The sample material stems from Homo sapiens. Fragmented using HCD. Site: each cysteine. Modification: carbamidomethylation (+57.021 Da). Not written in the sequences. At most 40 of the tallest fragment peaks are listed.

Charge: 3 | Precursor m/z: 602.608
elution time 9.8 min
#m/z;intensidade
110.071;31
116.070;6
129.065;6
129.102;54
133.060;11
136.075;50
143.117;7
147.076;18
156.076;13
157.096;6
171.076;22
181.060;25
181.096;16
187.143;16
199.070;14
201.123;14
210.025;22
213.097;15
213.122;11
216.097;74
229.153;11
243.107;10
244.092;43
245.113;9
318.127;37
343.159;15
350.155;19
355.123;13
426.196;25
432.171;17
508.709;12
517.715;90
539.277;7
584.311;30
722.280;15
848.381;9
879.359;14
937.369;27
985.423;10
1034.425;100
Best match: SQN(+0.98)QVTIPSQDQEHGH (low); SQNQ(+0.98)VTIPSQDQEHGH (low)
These differ only in where the modification sits.
Species: Homo sapiens
Explained peaks, taking the likeliest candidate: 110.07 is H immonium, 156.08 is y1, 199.07 is b2-NH3, 201.12 is internal-VT, 213.10 is y2, 216.10 is b2, 244.09 is internal-QN(+0.98), 343.16 is internal-N(+0.98)QV, 350.16 is y3, 508.71 is y9-H2O++, 517.72 is y9++, 722.28 is y6, 937.37 is y8, 1034.43 is y9